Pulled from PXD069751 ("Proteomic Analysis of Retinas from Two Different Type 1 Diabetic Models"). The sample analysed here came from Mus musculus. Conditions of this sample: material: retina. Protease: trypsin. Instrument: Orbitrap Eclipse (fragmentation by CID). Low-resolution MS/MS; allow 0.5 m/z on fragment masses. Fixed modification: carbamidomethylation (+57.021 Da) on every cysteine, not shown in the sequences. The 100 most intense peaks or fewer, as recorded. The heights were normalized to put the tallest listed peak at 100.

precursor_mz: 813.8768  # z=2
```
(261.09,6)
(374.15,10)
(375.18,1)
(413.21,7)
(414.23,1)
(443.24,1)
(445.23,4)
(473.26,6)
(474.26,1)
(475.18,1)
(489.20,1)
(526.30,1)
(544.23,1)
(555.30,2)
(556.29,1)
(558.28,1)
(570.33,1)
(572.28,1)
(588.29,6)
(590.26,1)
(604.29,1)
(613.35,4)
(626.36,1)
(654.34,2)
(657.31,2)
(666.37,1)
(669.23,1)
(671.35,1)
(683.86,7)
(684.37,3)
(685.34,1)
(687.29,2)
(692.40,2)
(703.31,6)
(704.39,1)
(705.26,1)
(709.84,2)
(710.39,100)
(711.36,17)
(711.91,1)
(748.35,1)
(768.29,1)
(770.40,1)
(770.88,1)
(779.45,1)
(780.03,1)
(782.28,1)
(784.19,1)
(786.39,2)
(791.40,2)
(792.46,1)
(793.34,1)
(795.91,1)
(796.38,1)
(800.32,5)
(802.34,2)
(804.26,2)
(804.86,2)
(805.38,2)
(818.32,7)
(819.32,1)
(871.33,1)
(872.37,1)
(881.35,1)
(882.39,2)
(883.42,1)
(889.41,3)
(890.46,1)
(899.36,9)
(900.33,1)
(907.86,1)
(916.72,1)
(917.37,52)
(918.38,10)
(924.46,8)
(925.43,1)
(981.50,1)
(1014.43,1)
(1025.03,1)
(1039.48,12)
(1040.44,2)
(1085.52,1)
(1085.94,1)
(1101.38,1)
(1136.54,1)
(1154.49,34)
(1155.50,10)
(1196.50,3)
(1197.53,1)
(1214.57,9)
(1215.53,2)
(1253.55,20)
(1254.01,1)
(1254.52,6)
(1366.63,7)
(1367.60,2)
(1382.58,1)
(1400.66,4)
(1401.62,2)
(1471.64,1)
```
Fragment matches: 413.21 (y3); 613.35 (y5); 710.39 (y6); 924.46 (y8); 1039.48 (y9); 1154.49 (y10); 1253.55 (y11); 1366.63 (y12); 683.86 (y12^2+); 261.09 (b2); 374.15 (b3); 473.26 (b4); 588.29 (b5); 703.31 (b6); 818.32 (b7); 917.37 (b8); 1214.57 (b11); 1400.66 (b12); 800.32 (b7-18); 899.36 (b8-18); 1196.50 (b11-18); 445.23 (a4); 889.41 (a8); 804.86 (parent-18^2+); 375.18 (b3 isotope); 414.23 (y3 isotope); 474.26 (b4 isotope); 704.39 (b6 isotope); 711.36 (y6 isotope); 819.32 (b7 isotope); 900.33 (b8-18 isotope); 918.38 (b8 isotope); 925.43 (y8 isotope); 1040.44 (y9 isotope); 1155.50 (y10 isotope); 1197.53 (b11-18 isotope); 1215.53 (b11 isotope); 1367.60 (y12 isotope); 1401.62 (b12 isotope)
Interpretation: MEIVDDDVPSLWAH [almost certain, 99%]
Modified residues: none | Theoretical neutral mass: 1625.7396 Da | Precursor error: -0.3 ppm | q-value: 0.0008 | Protein: Beta-crystallin B3 (Crybb3, Q9JJU9) | Location: 129-142 | Species: Mus musculus